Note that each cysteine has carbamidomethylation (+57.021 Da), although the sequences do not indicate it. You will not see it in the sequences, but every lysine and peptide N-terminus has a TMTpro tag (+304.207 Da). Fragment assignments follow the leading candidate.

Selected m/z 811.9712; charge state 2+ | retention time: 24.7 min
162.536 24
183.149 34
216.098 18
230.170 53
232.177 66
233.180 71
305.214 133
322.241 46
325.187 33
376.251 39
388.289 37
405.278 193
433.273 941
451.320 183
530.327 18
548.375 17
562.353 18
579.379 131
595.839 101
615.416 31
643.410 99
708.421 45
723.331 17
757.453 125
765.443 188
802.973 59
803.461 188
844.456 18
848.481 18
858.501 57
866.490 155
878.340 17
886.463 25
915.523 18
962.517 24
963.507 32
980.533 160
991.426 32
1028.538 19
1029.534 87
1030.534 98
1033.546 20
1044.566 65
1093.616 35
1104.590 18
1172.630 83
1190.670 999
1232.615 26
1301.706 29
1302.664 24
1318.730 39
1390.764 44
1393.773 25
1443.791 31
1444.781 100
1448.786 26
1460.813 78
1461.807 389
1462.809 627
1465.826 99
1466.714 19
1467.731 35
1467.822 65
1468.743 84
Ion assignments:
216.098,NT internal
305.214,cleaved tag
325.187,PLN internal
405.278,a1
433.273,b1
451.320,y1
530.327,b2
562.353,y2-NH3
579.379,y2
595.839,y8++
615.416,a3
643.410,b3
708.421,y3
757.453,b4
765.443,y4
802.973,parent-H2O++
803.461,parent-NH3++
848.481,y5-H2O
858.501,b5
866.490,y5
915.523,b6
962.517,y6-H2O
963.507,y6-NH3
980.533,y6
1044.566,b7
1093.616,y7
1172.630,b8
1190.670,y8
What it could be: {"QPLNTGEQK": "confident"}
Explained intensity: 63%; Cleavages seen: 8 of 8; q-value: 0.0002; Taxon: Mus musculus; Precursor neutral mass: 1621.928 Da

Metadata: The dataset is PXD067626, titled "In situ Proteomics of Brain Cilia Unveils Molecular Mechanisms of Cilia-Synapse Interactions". The sample material stems from Mus musculus. The sample: extract: streptavidin-enriched biotinylated proteins; fraction: fraction 5. The protease here was trypsin. These are HCD spectra.